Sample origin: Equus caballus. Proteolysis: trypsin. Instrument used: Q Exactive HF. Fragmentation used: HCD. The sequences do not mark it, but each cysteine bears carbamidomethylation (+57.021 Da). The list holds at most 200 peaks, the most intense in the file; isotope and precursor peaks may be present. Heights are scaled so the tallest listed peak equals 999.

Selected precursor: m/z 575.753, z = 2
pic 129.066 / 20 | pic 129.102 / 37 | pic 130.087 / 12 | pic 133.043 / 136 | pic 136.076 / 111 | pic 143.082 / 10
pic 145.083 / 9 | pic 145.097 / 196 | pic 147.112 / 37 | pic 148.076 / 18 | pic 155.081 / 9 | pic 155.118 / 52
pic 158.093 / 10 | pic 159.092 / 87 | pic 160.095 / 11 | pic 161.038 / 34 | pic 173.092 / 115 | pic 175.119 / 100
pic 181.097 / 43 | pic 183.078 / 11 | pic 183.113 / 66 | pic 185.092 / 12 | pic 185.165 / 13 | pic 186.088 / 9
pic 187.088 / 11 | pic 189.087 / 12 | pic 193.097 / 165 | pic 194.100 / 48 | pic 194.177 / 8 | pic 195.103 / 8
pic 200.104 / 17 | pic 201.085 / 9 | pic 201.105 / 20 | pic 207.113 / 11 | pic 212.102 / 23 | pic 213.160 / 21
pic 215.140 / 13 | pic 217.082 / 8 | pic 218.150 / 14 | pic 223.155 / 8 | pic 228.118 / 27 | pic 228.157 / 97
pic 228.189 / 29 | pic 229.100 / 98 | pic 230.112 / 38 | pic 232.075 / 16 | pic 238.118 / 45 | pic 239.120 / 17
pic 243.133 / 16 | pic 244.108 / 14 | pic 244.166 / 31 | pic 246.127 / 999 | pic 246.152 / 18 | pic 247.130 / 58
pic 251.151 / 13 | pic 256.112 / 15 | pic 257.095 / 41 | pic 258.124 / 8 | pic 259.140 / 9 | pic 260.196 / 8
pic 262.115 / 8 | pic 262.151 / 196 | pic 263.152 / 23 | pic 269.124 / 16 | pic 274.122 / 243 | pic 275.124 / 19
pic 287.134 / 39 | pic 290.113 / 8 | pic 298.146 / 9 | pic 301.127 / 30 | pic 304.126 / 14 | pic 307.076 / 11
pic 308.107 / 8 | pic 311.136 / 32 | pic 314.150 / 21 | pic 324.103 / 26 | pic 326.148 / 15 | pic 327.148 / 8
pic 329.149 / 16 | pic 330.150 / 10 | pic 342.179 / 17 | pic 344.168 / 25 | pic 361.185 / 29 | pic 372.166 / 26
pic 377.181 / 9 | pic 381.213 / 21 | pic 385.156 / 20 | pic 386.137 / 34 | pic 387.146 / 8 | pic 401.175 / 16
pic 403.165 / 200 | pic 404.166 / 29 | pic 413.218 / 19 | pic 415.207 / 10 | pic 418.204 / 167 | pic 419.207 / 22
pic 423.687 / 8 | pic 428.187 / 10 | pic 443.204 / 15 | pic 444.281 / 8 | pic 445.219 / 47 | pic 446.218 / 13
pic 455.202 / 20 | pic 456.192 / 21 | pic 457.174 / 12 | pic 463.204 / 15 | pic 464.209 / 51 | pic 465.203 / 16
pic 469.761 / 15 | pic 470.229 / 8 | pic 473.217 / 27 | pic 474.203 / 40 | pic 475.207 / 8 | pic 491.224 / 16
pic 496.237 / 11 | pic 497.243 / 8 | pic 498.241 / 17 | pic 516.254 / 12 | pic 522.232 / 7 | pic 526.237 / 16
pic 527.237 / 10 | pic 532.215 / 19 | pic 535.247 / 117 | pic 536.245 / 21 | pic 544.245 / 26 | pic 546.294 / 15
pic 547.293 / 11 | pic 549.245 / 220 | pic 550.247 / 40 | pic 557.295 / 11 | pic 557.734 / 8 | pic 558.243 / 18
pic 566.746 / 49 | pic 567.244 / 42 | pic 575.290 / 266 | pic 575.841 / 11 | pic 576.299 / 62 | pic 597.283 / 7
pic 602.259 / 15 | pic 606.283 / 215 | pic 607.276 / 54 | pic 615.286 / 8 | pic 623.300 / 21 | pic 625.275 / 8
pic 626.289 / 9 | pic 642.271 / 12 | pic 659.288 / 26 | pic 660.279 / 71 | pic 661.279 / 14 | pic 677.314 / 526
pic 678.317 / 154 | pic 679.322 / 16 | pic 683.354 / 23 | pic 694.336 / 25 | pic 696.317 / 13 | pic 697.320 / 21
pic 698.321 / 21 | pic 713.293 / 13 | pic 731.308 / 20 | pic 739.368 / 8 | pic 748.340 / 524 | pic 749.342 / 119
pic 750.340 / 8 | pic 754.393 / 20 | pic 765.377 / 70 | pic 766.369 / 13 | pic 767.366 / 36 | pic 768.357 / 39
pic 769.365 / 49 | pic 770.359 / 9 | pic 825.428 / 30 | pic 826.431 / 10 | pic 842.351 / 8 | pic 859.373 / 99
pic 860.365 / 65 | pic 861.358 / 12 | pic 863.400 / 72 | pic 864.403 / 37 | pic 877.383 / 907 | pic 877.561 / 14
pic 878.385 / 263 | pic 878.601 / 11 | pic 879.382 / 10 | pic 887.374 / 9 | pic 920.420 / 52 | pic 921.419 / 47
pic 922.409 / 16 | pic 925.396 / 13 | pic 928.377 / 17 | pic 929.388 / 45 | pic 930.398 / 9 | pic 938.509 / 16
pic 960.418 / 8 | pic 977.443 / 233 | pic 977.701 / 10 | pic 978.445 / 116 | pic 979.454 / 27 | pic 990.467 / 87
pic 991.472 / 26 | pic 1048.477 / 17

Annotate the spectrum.
133.043: a1
158.093: y1-17
175.119: y1
183.078: int EA-18
200.104: int AQ
201.085: int EA
215.140: int LE-28
243.133: int LE
246.127: a2
247.130: a2 M+1
256.112: b2-18
274.122: b2
275.124: b2 M+1
287.134: y2-17
361.185: y3
385.156: b3-18
401.175: y4-17
403.165: b3
404.166: b3 M+1
418.204: y4
419.207: y4 M+1
456.192: b4-18
474.203: b4
475.207: b4 M+1
532.215: y5-17
549.245: y5
550.247: y5 M+1
566.746: precursor-18^2+
567.244: precursor-18^2+ M+1
602.259: b5
659.288: y6-18
660.279: y6-17
661.279: y6-17 M+1
731.308: y7-17
748.340: y7
749.342: y7 M+1
750.340: y7 M+2
859.373: y8-18
877.383: y8
878.385: y8 M+1
879.382: y8 M+2
990.467: y9
991.472: y9 M+1

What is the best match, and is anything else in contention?
CLEAQMGGER, high, 99%
Probably mixed in: TAGGWAAASDSR (2+, m/z 575.27): b2 173.092, b3 230.112, y2 262.151, y4 464.209, b5 473.217, y5 535.247, y6 606.283, b7 615.286, y8 863.400, y9 920.420, y10 977.443, y11 1048.477